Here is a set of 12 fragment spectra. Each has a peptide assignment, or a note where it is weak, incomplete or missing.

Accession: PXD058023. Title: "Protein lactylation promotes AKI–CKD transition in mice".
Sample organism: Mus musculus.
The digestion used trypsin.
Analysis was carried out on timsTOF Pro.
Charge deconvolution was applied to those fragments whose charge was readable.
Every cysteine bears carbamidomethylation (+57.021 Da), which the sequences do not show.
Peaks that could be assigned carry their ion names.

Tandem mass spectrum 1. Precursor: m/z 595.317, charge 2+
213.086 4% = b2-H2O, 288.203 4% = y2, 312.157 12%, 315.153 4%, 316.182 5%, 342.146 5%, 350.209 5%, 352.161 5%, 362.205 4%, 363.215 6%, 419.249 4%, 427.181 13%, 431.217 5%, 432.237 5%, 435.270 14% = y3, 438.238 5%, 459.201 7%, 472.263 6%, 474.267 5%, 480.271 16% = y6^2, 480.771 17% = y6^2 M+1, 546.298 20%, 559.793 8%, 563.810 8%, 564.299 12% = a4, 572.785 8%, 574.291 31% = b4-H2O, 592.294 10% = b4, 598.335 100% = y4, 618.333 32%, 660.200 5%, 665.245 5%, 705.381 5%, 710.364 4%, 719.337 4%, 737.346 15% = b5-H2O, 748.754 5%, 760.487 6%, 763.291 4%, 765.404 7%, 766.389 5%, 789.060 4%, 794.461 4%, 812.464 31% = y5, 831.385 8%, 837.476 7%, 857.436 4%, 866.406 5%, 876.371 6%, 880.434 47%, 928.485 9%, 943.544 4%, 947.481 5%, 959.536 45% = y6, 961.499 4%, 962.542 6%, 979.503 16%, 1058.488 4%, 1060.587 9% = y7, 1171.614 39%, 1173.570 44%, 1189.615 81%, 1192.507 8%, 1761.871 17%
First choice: ETFK[hydroxyisobutyryl]YFLR
P(correct): 0.90
Lower-ranked matches: none in contention
Mods: hydroxyisobutyrylation on K4
Elemental formula: C58H84N12O15

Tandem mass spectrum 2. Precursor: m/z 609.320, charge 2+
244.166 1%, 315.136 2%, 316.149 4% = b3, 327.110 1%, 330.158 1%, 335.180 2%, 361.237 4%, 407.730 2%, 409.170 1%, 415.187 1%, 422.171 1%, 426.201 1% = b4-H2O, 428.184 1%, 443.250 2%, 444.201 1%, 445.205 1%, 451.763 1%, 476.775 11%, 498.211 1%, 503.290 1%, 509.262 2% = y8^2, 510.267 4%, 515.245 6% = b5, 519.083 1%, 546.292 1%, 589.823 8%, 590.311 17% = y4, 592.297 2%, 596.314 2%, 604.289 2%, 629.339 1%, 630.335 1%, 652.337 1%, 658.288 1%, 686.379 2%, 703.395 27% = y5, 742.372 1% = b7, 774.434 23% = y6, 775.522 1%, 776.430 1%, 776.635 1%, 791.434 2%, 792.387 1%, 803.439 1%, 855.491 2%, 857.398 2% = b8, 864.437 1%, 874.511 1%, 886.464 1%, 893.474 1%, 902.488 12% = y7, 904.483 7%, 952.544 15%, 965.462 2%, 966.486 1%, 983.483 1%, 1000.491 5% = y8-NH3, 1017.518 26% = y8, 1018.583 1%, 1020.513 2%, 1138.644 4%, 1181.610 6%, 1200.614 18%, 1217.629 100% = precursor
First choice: SLDQAINDK[hydroxyisobutyryl]K
P(correct): 0.75
Lower-ranked matches: SLDQAINDKK[hydroxyisobutyryl] [0.15]

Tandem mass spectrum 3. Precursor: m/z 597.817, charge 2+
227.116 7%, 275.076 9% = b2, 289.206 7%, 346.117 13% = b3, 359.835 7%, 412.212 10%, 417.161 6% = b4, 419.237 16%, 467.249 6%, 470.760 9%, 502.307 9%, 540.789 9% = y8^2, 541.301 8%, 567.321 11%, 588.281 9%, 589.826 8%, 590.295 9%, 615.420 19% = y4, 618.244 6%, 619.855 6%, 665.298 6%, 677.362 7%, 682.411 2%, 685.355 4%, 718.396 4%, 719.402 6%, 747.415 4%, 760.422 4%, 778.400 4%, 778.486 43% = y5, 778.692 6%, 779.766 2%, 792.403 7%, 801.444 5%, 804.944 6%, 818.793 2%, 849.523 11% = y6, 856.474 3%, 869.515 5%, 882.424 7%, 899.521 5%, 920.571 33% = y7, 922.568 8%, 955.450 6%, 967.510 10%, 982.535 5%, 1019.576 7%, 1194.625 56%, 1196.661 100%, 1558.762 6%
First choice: NCAAYLK[hydroxyisobutyryl]LR
P(correct): 0.85
Lower-ranked matches: something else [0.15]
Mods: hydroxyisobutyrylation on K7
Elemental formula: C52H87N15O15S

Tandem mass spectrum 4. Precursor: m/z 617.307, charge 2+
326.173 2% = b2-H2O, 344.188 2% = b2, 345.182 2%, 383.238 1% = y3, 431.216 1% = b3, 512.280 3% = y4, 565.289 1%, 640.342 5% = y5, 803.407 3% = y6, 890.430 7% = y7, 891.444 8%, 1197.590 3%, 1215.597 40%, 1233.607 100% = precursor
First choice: EK[hydroxyisobutyryl]SYQEHVK
P(correct): 0.40
Lower-ranked matches: something else [0.60]

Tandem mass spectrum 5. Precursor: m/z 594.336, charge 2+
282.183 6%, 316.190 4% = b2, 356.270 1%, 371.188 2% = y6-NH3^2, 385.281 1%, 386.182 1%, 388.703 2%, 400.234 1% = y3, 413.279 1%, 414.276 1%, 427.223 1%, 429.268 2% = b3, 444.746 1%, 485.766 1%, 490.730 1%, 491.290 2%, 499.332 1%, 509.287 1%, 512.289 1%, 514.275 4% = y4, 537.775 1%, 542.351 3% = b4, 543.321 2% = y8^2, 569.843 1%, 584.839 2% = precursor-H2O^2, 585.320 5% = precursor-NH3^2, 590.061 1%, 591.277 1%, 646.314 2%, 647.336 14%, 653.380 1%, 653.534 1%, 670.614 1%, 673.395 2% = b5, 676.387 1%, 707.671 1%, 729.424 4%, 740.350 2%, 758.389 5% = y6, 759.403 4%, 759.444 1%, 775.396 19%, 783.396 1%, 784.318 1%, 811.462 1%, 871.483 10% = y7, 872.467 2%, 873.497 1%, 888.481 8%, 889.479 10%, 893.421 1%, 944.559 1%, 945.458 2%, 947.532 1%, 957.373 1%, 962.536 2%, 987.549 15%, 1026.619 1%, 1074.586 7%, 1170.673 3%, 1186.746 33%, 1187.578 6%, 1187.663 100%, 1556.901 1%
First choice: TK[hydroxyisobutyryl]ILMNPQR as its M+1 isotope
P(correct): 0.40
Lower-ranked matches: something else [0.60]

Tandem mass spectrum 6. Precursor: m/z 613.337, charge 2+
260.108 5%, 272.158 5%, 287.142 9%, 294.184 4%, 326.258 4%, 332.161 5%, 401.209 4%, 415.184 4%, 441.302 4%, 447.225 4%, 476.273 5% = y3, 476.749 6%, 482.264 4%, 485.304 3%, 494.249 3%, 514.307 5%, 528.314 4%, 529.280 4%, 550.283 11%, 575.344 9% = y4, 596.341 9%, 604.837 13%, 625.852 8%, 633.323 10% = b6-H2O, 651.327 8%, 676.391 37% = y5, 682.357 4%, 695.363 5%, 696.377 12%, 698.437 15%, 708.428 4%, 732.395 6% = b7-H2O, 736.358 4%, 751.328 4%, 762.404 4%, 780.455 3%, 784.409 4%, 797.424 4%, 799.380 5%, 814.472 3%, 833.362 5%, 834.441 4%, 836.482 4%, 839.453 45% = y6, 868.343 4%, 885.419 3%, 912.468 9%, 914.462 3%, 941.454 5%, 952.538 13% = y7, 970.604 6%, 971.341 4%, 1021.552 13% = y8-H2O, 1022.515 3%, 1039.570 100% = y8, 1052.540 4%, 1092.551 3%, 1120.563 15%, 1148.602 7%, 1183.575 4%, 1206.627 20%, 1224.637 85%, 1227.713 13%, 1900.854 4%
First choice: SVSLYTVK[hydroxyisobutyryl]DK
P(correct): 0.60
Lower-ranked matches: SVSLYTVKDK[hydroxyisobutyryl] [0.30]

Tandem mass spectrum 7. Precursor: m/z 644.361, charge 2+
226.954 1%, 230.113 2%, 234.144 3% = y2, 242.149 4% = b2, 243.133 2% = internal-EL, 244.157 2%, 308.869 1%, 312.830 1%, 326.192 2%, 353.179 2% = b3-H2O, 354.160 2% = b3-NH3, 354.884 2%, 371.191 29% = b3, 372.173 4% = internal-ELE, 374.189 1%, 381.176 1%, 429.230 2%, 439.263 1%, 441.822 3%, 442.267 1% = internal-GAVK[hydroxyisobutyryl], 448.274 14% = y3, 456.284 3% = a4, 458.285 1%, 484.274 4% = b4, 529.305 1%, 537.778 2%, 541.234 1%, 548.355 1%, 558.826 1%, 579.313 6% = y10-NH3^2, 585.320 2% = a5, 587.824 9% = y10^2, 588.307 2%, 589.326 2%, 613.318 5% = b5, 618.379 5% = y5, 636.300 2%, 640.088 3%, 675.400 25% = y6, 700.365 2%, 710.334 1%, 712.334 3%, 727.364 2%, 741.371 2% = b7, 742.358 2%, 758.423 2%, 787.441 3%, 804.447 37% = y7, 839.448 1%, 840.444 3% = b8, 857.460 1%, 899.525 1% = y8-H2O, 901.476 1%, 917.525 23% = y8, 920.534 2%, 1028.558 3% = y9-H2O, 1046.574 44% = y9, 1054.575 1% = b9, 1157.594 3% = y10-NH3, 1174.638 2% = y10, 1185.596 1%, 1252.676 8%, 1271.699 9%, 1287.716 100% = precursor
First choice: LQELEGAVK[hydroxyisobutyryl]SK
P(correct): 0.90
Lower-ranked matches: none in contention
Mods: hydroxyisobutyrylation on K9
Elemental formula: C56H98N14O20

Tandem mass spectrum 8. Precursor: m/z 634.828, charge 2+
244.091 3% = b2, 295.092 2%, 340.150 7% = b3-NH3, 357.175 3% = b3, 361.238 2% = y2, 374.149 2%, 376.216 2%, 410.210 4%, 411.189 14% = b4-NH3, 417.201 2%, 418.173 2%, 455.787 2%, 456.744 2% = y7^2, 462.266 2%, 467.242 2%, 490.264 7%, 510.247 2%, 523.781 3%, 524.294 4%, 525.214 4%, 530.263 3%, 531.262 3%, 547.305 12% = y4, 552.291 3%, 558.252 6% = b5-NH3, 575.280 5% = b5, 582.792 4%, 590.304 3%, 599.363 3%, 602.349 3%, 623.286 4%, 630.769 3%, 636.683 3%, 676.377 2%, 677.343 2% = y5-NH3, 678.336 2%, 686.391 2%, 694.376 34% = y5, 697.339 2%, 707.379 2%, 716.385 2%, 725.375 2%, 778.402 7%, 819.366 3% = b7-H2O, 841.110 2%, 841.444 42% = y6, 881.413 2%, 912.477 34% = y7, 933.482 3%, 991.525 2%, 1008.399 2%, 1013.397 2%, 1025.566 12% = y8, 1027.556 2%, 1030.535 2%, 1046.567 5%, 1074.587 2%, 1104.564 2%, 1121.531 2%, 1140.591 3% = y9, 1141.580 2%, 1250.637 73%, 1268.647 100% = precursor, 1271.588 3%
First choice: QDIAFFDAK[hydroxyisobutyryl]K
P(correct): 0.75
Lower-ranked matches: QDIAFFDAKK[hydroxyisobutyryl] [0.15]

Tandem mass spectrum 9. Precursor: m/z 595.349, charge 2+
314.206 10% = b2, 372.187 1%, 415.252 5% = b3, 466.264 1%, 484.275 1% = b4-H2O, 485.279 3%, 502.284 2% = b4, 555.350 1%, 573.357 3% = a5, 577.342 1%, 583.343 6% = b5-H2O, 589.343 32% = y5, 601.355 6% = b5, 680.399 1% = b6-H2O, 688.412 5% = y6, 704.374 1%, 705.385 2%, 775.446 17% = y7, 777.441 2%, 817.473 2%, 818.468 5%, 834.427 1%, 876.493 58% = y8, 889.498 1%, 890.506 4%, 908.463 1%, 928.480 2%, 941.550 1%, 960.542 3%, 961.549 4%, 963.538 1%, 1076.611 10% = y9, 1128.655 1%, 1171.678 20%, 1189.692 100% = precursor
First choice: LK[Lactyl]TSVPFLGR
P(correct): 0.75
Lower-ranked matches: something else [0.25]

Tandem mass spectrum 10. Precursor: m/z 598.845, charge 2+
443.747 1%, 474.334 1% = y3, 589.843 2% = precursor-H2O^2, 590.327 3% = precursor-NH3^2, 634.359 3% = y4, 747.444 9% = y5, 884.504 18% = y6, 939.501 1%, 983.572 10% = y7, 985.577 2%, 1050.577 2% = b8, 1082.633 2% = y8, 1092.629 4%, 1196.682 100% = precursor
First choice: NVVHLCK[hydroxyisobutyryl]LK
P(correct): 0.85
Lower-ranked matches: something else [0.15]
Mods: hydroxyisobutyrylation on K7
Elemental formula: C53H93N15O14S

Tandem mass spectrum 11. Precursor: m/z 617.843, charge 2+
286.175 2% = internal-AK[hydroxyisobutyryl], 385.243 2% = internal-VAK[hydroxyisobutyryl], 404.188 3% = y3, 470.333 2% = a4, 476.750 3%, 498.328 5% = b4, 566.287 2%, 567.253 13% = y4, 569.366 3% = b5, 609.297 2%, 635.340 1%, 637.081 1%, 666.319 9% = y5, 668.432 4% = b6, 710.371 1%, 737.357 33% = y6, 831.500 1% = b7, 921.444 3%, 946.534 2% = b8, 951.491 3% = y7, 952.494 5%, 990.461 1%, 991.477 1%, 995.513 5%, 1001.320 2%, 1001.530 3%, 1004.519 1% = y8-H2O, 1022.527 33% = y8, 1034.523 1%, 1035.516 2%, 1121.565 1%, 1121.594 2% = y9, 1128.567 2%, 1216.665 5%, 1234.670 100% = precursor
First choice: IVAK[hydroxyisobutyryl]AVYDNR
P(correct): 0.90
Lower-ranked matches: none in contention
Mods: hydroxyisobutyrylation on K4
Elemental formula: C55H91N15O17

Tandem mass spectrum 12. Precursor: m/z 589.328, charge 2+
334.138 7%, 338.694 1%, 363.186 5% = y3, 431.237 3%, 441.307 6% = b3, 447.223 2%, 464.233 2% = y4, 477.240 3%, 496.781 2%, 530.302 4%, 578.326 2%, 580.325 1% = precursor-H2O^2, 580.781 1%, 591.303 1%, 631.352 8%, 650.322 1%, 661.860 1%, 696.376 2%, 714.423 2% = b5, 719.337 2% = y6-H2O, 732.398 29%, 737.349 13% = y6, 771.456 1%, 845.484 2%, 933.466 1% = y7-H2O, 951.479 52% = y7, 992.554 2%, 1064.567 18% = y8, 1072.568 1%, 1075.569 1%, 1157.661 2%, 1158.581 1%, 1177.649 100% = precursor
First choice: IIK[hydroxyisobutyryl]CLTSEK
P(correct): 0.90
Lower-ranked matches: none in contention
Mods: hydroxyisobutyrylation on K3
Elemental formula: C51H92N12O17S